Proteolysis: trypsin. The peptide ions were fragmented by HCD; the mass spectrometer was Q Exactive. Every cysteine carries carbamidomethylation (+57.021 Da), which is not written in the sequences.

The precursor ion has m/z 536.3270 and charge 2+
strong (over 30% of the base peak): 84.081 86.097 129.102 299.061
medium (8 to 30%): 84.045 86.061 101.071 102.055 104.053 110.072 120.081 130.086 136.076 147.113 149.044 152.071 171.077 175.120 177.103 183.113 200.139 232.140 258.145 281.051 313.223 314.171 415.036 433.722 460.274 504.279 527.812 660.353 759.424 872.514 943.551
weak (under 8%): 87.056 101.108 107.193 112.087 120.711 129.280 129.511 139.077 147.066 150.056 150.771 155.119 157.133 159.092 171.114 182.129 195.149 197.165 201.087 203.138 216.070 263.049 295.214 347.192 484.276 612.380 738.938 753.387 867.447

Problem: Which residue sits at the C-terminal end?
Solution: Lysine (K).

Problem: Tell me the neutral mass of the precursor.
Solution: 1070.639 Da = 2 × (m/z − 1.00728).

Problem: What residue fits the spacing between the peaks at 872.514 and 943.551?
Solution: The separation is 71.037, consistent with alanine (A) at residue mass 71.037.

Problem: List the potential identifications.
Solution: KAIVAEIAEK
Estimated probability: 99%

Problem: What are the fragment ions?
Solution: 84.05 -> immonium E-H2O, 84.08 -> immonium K-NH3, 86.10 -> immonium L/I, 101.11 -> a1, 102.06 -> immonium E, 129.10 -> y1-H2O, 130.09 -> y1-NH3, 147.11 -> y1, 182.13 -> b2-H2O, 183.11 -> b2-NH3, 200.14 -> b2, 258.15 -> y2-H2O, 295.21 -> b3-H2O, 313.22 -> b3, 314.17 -> internal AEI, 347.19 -> y3, 460.27 -> y4, 527.81 -> parent-NH3++, 612.38 -> b6, 660.35 -> y6, 759.42 -> y7, 872.51 -> y8, 943.55 -> y9